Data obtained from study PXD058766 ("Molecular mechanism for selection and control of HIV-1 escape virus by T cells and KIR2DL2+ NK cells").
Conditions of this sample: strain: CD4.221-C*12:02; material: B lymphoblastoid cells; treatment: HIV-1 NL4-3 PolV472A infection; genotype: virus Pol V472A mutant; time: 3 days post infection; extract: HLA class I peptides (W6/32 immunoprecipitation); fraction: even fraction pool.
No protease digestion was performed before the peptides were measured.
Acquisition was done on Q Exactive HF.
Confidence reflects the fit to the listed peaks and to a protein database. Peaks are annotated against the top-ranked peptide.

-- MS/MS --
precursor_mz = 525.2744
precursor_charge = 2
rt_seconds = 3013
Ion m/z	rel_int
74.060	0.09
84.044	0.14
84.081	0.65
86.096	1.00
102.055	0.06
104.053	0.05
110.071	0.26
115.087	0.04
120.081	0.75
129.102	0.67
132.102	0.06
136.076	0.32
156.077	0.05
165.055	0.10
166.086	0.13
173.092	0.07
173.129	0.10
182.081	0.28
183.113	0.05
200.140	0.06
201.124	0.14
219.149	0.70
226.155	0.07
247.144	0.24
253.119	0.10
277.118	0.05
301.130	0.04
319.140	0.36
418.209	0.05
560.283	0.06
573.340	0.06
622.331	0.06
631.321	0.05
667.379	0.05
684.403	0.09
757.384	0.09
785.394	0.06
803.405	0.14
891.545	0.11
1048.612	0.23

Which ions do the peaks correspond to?
182.081 [y_1 +Y]; 319.140 [y_2 +H]; 418.209 [y_3 +V]; 560.283 [y_5 +AA]; 631.321 [y_6 +A]; 803.405 [y_8 +AT]; 247.144 [b_2 +FV]; 301.130 [y_2-H2O]; 785.394 [y_8-H2O]; 219.149 [a_2]; 173.092 [internal AT]; 74.060 [imm(T)]; 110.071 [imm(H)]; 120.081 [imm(F)]; 136.076 [imm(Y)]

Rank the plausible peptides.
* FVATAAAVHY - high, 99%